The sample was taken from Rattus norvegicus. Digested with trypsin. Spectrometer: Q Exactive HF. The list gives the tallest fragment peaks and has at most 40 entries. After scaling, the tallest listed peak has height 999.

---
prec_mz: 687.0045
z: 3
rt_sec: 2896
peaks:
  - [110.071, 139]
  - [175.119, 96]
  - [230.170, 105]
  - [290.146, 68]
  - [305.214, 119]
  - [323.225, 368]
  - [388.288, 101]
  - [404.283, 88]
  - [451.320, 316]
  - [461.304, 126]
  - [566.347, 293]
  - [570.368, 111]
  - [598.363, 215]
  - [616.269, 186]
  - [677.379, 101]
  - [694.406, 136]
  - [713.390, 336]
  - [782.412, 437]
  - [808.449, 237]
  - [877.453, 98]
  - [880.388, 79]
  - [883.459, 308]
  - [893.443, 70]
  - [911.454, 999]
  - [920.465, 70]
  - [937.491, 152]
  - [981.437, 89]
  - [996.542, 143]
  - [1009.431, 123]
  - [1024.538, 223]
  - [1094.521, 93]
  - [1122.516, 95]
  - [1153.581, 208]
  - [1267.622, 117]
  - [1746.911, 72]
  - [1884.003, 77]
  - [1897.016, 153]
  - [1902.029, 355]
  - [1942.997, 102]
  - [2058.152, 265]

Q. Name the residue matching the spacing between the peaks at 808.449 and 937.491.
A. The two peaks differ by 129.042; this matches glutamate (E), residue mass 129.043.

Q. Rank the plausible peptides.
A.
#1 [TMTpro]-VGHDS[Phospho]ELENQDK[TMTpro]: 99%

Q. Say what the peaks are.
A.
911.454,b6-H3PO4
782.412,b5-H3PO4
713.390,b4
451.320,y1
566.347,y2
808.449,y4
1024.538,b7-H3PO4
598.363,b3
1153.581,b8-H3PO4
937.491,y5
110.071,immonium H
694.406,y3
461.304,b2
1009.431,b6
305.214,tag ion
1267.622,b9-H3PO4
570.368,a3
677.379,y3-NH3
1122.516,b7
1094.521,a7
981.437,a6
404.283,b1
880.388,b5
920.465,y5-NH3

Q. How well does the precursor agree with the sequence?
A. The calculated m/z is 687.0045, so the error is 0.0 ppm.

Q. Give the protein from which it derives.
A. Cytoplasmic dynein 1 intermediate chain 1 (Dync1i1, Q63100), residues 191 to 202 (other genes whose proteins hold it: 1).

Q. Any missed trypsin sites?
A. No site was missed.